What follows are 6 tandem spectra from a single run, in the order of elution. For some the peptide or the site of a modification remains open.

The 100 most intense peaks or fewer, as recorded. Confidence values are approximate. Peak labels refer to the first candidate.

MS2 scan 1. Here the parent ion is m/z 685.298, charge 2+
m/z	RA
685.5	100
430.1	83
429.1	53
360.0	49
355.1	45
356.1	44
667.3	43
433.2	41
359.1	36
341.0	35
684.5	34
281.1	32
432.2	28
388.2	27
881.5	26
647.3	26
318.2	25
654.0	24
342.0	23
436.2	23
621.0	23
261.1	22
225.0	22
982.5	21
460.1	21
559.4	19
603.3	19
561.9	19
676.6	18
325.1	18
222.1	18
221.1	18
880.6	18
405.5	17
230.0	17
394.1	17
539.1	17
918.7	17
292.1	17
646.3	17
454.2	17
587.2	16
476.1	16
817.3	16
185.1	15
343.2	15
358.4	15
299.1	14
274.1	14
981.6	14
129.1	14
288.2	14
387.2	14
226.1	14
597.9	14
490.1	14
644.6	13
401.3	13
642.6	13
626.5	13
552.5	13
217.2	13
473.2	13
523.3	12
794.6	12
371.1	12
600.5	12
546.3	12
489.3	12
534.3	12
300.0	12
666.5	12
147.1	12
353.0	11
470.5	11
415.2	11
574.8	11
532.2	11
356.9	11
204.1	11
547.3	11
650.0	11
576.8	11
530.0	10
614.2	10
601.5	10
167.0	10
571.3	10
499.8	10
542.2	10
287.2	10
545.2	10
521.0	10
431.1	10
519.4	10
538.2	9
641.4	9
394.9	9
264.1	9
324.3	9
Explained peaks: y1 +K at 147.1, y2 +G at 204.1, y3 +G at 261.1, y4 +G at 318.2, y5 +N(deam) at 433.2, y6 +L at 546.3, y7 +T at 647.3, y7++ at 324.3, y9 +SM(ox) at 881.5, y10 +T at 982.5, b2 +DN at 230.0, b3 +G at 287.2, b4 +T at 388.2, b5 +T at 489.3, y1-H2O at 129.1, y5-H2O at 415.2, b4-NH3 at 371.1
Potential peptides:
* DNGTTSM(ox)TLN(deam)GGGK, probability 0.90

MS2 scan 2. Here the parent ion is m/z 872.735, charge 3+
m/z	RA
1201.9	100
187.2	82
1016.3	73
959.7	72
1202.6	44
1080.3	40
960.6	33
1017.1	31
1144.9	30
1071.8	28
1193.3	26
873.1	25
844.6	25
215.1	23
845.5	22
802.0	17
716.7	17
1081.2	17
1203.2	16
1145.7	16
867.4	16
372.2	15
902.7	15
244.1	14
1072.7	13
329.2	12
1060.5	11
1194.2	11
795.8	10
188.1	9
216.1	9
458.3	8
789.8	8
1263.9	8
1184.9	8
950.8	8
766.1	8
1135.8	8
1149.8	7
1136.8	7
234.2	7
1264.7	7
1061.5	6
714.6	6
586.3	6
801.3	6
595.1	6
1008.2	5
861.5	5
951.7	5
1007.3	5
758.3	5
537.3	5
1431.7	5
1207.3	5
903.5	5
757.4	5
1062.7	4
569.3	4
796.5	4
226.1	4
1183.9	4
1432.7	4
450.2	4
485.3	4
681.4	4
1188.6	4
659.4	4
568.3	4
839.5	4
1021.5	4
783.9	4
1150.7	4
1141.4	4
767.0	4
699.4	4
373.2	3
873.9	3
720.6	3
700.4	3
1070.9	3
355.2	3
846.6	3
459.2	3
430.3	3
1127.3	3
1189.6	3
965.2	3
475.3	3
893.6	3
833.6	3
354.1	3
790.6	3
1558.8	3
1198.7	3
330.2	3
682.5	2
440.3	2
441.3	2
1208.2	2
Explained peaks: y2 +SK at 234.2, y5 +SSE at 537.3, y7 +GY at 757.4, y8 +S at 844.6, y10 +TN(deam) at 1060.5, y11 +K at 1188.6, y12++ +E at 659.4, y13 +N at 1431.7, y13++ at 716.7, y14++ +V at 766.1, y17++ +DSA at 902.7, y19++ +LN at 1016.3, y20++ +Q at 1080.3, y21++ +E at 1144.9, y22++ +N at 1201.9, b2 +TI at 215.1, b3 +N at 329.2, b4 +E at 458.3, b5 +Q at 586.3, b6 +L at 699.4, b6-H2O at 681.4, a2 at 187.2, y9 or y18++ at 959.7, b4 isotope at 459.2, y10 isotope at 1061.5, y11 isotope at 1189.6, y13 isotope at 1432.7
Potential peptides:
* TINEQLNDSAVNEKTN(deam)SGYSSESK, probability 0.75
* something else, probability 0.25

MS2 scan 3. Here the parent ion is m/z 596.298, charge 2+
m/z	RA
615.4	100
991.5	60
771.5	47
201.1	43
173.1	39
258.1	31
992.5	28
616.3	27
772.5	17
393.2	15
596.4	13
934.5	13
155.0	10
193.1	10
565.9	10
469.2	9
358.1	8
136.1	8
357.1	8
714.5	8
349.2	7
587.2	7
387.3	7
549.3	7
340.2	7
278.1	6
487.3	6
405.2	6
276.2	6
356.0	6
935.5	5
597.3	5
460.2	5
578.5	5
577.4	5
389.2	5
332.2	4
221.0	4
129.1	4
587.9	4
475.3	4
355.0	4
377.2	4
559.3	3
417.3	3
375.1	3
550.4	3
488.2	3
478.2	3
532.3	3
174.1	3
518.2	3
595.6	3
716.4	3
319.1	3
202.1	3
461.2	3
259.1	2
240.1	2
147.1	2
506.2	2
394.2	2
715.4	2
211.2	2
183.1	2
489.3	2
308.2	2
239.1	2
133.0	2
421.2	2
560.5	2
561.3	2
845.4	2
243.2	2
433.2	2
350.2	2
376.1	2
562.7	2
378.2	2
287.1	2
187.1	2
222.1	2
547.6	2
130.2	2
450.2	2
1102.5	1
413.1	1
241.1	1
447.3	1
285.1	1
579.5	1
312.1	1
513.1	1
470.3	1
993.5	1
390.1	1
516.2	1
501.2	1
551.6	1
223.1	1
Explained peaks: y1 +K at 147.1, y2 +E at 276.2, y3 +E at 405.2, y4 +L at 518.2, y5 +P at 615.4, y6 +V at 714.5, y6++ at 358.1, y7 +G at 771.5, y8 +Y at 934.5, y9 +G at 991.5, b2 +AQ(deam) at 201.1, b3 +G at 258.1, b5 +YG at 478.2, b6 +V at 577.4, y1-H2O at 129.1, y3-H2O at 387.3, b2-H2O at 183.1, b3-H2O at 240.1, b5-H2O at 460.2, b6-H2O at 559.3, a2 at 173.1, a4 at 393.2, a6 at 549.3, imm Y at 136.1, y5 isotope at 616.3, y6 isotope at 715.4, y7 isotope at 772.5, y8 isotope at 935.5, y9 isotope at 992.5
Potential peptides:
* AQ(deam)GYGVPLEEK, probability 0.65
* AQ(deam)GYGVPIEEK, probability 0.30
Mass alone cannot separate the I and L versions.

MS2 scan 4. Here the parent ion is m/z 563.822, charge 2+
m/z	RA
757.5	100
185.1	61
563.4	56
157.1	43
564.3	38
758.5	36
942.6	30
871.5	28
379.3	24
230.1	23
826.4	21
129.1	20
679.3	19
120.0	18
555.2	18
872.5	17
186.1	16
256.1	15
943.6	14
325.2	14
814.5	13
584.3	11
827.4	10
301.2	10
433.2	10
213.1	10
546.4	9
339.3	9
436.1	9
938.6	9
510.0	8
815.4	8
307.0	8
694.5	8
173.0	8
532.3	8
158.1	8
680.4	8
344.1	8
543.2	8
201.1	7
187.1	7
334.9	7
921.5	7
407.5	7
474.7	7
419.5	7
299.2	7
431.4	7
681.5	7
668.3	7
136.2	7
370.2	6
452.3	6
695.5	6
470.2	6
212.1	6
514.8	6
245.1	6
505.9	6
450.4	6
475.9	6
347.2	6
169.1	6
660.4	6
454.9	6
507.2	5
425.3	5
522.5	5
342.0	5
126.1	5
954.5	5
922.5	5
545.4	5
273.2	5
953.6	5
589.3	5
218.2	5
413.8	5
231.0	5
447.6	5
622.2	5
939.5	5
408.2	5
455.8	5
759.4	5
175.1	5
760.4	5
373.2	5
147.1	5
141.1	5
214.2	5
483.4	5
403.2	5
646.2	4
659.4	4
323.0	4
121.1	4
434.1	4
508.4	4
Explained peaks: y4 at 433.2, y5 +R at 589.3, y6 +A at 660.4, y7 +P at 757.5, y7++ at 379.3, y8 +N at 871.5, y9 +A at 942.6, b2 +AL at 185.1, b3 +A at 256.1, b4 +N at 370.2, b7 +PAR at 694.5, b9 +PF at 938.6, b9-NH3 at 921.5, a2 at 157.1, imm F at 120.0, y7 isotope at 758.5, y8 isotope at 872.5, b9-NH3 isotope at 922.5, b9 isotope at 939.5, y9 isotope at 943.6
Potential peptides:
* ALANPARPFVA, probability 0.99

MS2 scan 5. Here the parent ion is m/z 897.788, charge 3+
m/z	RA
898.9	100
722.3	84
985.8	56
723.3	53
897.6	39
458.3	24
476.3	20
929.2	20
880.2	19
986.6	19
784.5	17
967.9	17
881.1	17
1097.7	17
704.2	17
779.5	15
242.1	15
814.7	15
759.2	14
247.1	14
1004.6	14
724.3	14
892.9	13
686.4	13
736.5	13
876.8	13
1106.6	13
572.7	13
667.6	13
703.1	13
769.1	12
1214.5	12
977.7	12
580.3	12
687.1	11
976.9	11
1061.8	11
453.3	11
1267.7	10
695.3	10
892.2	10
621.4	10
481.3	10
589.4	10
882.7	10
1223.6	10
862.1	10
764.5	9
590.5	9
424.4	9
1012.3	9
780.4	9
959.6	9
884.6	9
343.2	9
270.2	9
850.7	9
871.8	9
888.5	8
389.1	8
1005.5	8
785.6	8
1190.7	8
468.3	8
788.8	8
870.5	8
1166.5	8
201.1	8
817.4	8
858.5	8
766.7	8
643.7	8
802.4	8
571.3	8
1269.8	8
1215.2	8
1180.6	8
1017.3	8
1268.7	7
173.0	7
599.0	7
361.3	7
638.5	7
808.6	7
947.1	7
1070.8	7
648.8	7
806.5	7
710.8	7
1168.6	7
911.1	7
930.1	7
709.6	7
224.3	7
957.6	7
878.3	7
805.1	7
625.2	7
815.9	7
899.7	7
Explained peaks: y2 +ID at 247.1, y4 +FS at 481.3, y6 +GS at 625.2, y7 +P at 722.3, b3 +IGV at 270.2, b19++ at 929.2, b20++ +I at 985.8, y8-H2O at 817.4, a3 at 242.1
Potential peptides:
* IGVATSSSPTGPFTAQKEPIPGSFSID, probability 0.90

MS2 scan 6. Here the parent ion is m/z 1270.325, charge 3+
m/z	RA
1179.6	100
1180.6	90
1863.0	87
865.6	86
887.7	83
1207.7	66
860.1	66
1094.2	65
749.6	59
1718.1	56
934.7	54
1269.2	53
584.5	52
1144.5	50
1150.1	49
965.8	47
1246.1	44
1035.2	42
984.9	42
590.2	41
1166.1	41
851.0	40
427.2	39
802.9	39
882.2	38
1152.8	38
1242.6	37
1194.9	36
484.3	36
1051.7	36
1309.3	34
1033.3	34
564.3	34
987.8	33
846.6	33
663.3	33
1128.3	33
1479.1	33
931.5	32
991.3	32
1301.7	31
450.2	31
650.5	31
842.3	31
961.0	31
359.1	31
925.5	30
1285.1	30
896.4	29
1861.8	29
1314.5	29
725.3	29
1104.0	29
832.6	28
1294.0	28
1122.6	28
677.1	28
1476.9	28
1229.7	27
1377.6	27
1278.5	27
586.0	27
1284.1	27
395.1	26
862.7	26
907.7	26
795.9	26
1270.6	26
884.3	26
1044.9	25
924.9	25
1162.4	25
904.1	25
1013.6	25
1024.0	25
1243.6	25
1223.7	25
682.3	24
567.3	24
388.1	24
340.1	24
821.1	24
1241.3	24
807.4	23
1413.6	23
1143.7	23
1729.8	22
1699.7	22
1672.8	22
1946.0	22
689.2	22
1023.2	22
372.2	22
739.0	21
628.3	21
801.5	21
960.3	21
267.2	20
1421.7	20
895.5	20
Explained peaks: y3 +QLK at 388.1, y5 +PV at 584.5, y22++ at 1166.1, b11 at 1179.6, b13 +PT at 1377.6, b14 +V at 1476.9, b14++ at 739.0, b19 at 1946.0, b22++ +SGP at 1094.2, y15 or y32++ at 1718.1, b11 isotope at 1180.6
Potential peptides:
* SDAVKFEDSTVPTVLGVTVSGPNTLTVEYSEPVQLK via the M+2 peak, probability 0.70
* something else, probability 0.30

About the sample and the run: Experimental condition: organism: Ruminiclostridium cellulolyticum + Desulfovibrio vulgaris + Methanospirillum hungatei + Methanosaeta concilii; strain: H10 + Hildenborough + JF-1 + GP6; material: cells (quad-culture cell pellet); medium: modified VM medium with 10 g/L cellulose. The proteins were cleaved with trypsin. Measured on LTQ Orbitrap Elite (HCD). Fragments were measured at unit resolution, so match them within 0.5 m/z.